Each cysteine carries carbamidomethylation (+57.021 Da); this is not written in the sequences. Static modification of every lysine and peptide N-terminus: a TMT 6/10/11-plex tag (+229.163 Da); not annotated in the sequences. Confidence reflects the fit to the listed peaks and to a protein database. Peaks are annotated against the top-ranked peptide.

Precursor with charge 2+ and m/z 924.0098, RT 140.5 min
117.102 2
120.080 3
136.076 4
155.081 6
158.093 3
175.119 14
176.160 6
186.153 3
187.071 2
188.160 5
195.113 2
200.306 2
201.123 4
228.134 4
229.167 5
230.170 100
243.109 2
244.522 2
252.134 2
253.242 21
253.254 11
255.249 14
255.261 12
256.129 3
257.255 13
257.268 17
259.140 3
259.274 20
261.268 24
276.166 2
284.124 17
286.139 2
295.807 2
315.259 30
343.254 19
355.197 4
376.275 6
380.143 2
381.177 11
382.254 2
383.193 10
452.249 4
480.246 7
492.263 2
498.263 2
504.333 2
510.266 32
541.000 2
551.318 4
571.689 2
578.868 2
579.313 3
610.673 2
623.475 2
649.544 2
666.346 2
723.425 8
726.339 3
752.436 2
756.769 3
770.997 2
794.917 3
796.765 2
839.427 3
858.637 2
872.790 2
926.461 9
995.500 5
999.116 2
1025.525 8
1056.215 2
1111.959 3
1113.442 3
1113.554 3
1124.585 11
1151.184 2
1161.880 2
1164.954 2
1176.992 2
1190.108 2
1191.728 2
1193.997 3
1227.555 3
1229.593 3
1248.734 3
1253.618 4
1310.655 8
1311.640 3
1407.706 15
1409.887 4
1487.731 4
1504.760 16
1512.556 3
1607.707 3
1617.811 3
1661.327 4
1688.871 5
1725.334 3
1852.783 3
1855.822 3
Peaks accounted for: 175.12: y1+ +R; 276.17: y2+ +T; 510.27: y4+ +YA; 726.34: y6+ +TD; 839.43: y7+ +L; 926.46: y8+ +S; 1025.53: y9+ +V; 1124.59: y10+ +V; 1310.66: y12+ +GE; 1407.71: y13+ +P; 1504.76: y14+ +P; 343.25: b1+ +L; 723.43: b5+; 158.09: y1-NH3+; 259.14: y2-NH3+; 492.26: y4-H2O+; 1487.73: y14-NH3+; 315.26: a1+; 252.13: PPG internal; 284.12: PGE internal; 286.14: GEV internal; 380.14: TDY internal; 381.18: PPGE internal; 383.19: PGEV internal; 480.25: PPGEV internal; 579.31: PPGEVV internal; 136.08: immonium Y; 230.17: whole tag
Candidate: LPPGEVVSLTDYATR, 0.99
Formula: C80[13C]4H136N19[15N]O26 | Precursor mass error: +0.6 ppm | Backbone bonds with an ion: 11 of 14 | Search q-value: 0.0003

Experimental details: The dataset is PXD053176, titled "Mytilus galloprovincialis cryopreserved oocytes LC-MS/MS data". The sample was taken from Mytilus galloprovincialis. Conditions of this sample: material: oocytes; multiplexed conditions: seawater control, DMSO 1.5 M, ethylene glycol 1.5 M, each cryoprotectant with flash freezing or monitored slow freezing; fraction: 4. The digestion used trypsin. Measurements were performed with LTQ Orbitrap Elite as the instrument.